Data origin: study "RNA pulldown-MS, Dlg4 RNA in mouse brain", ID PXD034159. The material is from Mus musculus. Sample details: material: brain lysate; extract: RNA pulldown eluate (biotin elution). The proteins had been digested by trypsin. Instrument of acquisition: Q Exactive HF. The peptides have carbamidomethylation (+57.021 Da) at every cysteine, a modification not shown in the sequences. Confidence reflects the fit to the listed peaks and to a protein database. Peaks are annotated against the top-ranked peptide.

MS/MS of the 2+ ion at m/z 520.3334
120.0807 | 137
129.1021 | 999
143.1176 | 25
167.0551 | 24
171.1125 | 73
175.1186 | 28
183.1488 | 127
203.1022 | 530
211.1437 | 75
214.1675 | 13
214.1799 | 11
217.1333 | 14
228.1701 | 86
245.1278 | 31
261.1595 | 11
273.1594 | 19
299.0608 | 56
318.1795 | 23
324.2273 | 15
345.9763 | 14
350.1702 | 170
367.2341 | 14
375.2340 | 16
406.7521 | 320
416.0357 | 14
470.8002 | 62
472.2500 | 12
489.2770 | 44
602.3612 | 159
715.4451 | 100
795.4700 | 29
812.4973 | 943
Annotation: 175.1186 y1; 375.2340 y3; 489.2770 y4; 602.3612 y5; 715.4451 y6; 812.4973 y7; 406.7521 y7^2; 470.8002 y8^2; 228.1701 b2; 472.2500 y4-NH3; 795.4700 y7-NH3; 211.1437 b2-NH3; 324.2273 int(PLL)
Candidates, best first:
* VKPLLNSIR - very strong
Modifications: none
Precursor mass error: -2.6 ppm
Matched intensity: 45%
Precursor neutral mass: 1038.652 Da